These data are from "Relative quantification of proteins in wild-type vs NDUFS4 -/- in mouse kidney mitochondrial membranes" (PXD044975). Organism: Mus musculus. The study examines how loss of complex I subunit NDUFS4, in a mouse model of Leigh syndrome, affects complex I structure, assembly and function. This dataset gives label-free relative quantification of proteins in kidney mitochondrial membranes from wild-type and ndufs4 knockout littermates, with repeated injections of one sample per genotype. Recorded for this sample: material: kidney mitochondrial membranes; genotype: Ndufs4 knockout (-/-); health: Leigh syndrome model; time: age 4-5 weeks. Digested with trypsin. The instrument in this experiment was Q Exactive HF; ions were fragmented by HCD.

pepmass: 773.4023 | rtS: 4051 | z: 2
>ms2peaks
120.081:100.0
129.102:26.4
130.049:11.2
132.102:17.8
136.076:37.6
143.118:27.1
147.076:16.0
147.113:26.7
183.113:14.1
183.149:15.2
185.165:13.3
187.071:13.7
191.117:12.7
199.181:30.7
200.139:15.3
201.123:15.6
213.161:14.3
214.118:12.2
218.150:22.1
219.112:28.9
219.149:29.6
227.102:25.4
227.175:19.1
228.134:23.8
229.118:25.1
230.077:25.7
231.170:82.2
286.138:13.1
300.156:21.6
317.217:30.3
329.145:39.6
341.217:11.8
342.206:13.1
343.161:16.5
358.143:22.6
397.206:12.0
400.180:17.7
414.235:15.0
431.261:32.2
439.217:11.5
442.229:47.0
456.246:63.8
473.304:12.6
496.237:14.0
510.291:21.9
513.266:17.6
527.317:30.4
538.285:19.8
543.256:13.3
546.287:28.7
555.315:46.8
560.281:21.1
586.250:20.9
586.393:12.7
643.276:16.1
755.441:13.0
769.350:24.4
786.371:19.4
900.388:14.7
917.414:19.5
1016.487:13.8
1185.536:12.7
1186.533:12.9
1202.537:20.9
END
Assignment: FALNNPEMVEGLVL
Probability: 99%
Lower-ranked matches: none found
Formula: C70H112N16O21S | Cleavages seen: 8 of 13 | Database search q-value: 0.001 | Protein match: Protein NDRG1 (Ndrg1, Q62433) | Protein positions: 149-162 | Taxon: Mus musculus | Precursor neutral mass: 1544.790 Da | Cleavage: one end was not made by the enzyme
Identified fragments: 132.102 [y1], 231.170 [y2], 219.112 [b2], 560.281 [b5], 786.371 [b7], 917.414 [b8], 1016.487 [b9], 1202.537 [b11], 213.161 [y2-H2O], 543.256 [b5-NH3], 769.350 [b7-NH3], 900.388 [b8-NH3], 1185.536 [b11-NH3], 191.117 [a2], 286.138 [VEG internal], 300.156 [EGL internal], 358.143 [PEM internal], 586.250 [PEMVE internal], 643.276 [PEMVEG internal], 120.081 [imm F], 1186.533 [b11-NH3 13C]